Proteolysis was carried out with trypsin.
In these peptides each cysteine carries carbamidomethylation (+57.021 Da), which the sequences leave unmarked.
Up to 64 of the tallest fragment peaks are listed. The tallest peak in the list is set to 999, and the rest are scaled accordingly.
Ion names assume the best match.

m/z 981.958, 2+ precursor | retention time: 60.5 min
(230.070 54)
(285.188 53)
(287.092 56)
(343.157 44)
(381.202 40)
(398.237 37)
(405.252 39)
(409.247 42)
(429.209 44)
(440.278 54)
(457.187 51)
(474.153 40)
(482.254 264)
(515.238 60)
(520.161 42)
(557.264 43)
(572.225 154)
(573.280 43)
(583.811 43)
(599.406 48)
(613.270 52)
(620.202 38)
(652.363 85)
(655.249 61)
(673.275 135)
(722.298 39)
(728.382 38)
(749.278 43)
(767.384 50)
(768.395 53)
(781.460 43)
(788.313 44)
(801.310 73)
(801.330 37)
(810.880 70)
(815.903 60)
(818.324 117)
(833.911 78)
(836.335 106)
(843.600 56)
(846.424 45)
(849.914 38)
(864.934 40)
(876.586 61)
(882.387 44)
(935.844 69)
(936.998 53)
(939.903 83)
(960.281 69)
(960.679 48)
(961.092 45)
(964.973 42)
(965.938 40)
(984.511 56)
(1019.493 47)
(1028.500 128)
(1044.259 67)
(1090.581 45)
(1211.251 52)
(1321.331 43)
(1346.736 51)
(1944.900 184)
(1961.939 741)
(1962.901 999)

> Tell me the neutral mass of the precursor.
1961.901 Da, which is the difference m/z − 1.00728 multiplied by 2.

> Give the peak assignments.
1962.901 (parent+), 482.254 (y4+), 572.225 (b5+), 673.275 (b6+), 1028.500 (y9+), 818.324 (b7-H2O+), 836.335 (b7+), 652.363 (y6+), 810.880 (y14++), 767.384 (y7+), 343.157 (b3+)

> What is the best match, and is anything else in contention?
- NDLNDTYVNFDGITYAK	0.99

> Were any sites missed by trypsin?
Missed sites: 0.

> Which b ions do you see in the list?
b3, b5, b6 and b7.

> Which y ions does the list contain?
y4, y6, y7, y9 and y14.

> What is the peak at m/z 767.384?
mz=767.384; ion=y7+; description=the last 7 residues (DGITYAK), charge 1+